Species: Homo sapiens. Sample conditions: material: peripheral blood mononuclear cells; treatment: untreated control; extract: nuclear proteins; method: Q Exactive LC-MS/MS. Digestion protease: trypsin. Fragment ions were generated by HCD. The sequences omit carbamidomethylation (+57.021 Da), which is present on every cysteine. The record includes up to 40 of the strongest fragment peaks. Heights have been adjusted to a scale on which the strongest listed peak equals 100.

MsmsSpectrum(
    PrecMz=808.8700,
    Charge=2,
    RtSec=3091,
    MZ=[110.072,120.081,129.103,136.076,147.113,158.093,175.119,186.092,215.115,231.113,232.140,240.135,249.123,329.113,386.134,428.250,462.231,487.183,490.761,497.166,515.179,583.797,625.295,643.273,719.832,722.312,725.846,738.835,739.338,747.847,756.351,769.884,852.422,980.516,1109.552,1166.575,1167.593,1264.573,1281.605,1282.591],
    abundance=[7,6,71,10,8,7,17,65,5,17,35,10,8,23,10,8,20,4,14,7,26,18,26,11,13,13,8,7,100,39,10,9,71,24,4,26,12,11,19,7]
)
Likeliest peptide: [Acetyl]-M[Oxidation]FNGEKINYTEGR (high, 99%)
Formula: C69H105N19O24S | Mass error: -2.8 ppm | Protein: Glucose-6-phosphate isomerase (GPI, P06744) | Position in protein: 84-96 | Observed mass: 1615.725 Da
Peak labels: 120.081 = imm F, 136.076 = imm Y, 158.093 = y(1)-NH3, 175.119 = y(1), 215.115 = y(2)-NH3, 232.140 = y(2), 428.250 = internal GEKI, 462.231 = y(4), 490.761 = y(8)++, 583.797 = y(10)++, 625.295 = y(5), 722.312 = y(6)-NH3, 739.338 = y(6), 852.422 = y(7), 980.516 = y(8), 1109.552 = y(9), 1166.575 = y(10)